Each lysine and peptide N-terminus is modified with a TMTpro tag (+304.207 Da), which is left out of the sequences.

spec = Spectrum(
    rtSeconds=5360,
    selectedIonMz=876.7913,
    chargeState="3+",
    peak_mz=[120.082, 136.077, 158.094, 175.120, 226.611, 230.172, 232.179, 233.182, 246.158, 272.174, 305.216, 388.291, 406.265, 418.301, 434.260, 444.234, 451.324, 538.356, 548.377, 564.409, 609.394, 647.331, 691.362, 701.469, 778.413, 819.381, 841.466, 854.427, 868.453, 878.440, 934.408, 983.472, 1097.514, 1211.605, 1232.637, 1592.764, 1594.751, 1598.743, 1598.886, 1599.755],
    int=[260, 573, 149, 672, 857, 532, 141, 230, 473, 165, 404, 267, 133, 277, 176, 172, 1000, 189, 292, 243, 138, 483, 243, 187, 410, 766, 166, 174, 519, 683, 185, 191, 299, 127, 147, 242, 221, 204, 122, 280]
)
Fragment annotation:
* 451.324 = y1
* 136.077 = Y immonium
* 305.216 = cleaved tag
* 1097.514 = b7
* 564.409 = y2
* 691.362 = b4
* 983.472 = b6
* 701.469 = y3
* 854.427 = b5
Sequences that fit:
1) AEEGYENLLSPSDM[Oxidation]AHIK: probable
Modifications: oxidation on M14 | Elemental formula: C102[13C]14H184N24[15N]4O38S | Calculated monoisotopic mass: 2627.3398 Da | Precursor mass error: +4.7 ppm | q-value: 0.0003 | Source protein: Alpha-2-macroglobulin receptor-associated protein (Lrpap1, P55302) | Taxon: Mus musculus | Order not fixed by the main ion series: A1-G4, L8-A15

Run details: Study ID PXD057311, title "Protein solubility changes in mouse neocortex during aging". The specimen is from Mus musculus. Recorded for this sample: run type: fraction series; material: neocortex; fraction: basic pH fraction 54. Digested with trypsin. Data were collected with HCD fragmentation on Orbitrap Exploris 480.